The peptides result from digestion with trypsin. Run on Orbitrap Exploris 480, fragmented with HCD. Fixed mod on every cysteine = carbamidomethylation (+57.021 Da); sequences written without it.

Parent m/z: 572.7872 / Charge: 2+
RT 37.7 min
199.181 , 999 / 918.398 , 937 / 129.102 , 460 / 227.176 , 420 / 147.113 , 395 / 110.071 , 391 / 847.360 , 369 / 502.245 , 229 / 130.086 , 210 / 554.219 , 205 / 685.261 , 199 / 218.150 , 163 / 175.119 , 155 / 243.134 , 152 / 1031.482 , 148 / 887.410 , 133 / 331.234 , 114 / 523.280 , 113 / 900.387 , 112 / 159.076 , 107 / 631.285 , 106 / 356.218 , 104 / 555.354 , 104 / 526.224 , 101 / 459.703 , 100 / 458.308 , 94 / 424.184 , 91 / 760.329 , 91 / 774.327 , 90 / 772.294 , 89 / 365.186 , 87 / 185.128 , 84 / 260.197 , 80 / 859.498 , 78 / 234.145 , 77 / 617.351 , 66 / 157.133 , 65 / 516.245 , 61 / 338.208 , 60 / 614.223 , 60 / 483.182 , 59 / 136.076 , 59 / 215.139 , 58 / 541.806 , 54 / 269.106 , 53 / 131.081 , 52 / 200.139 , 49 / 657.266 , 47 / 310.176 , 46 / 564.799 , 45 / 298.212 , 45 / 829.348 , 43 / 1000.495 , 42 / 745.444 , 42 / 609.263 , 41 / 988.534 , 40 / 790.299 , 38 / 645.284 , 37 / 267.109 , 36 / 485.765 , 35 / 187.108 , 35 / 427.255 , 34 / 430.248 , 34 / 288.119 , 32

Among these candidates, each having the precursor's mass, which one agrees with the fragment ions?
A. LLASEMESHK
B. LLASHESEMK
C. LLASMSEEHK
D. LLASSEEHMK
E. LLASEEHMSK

E = LLASEEHMSK. How many b and y ions match? 11 for A, 10 for B, 10 for C, 10 for D and 14 for E.

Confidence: confident, 99%
Marked peaks: 199.181: a2; 918.398: y8; 129.102: y1-H2O; 227.176: b2; 147.113: y1; 110.071: imm(H); 847.360: y7; 502.245: y4; 130.086: y1-NH3; 1031.482: y9; 900.387: y8-H2O; 159.076: internal-AS; 631.285: y5; 459.703: y8++; 424.184: y7++; 760.329: y6; 365.186: y3; 185.128: internal-LA; 234.145: y2; 157.133: internal-LA-CO; 516.245: y9++; 483.182: internal-SEEH; 269.106: internal-HM; 131.081: internal-AS-CO; 298.212: b3; 829.348: y7-H2O; 267.109: internal-EH; 288.119: internal-ASE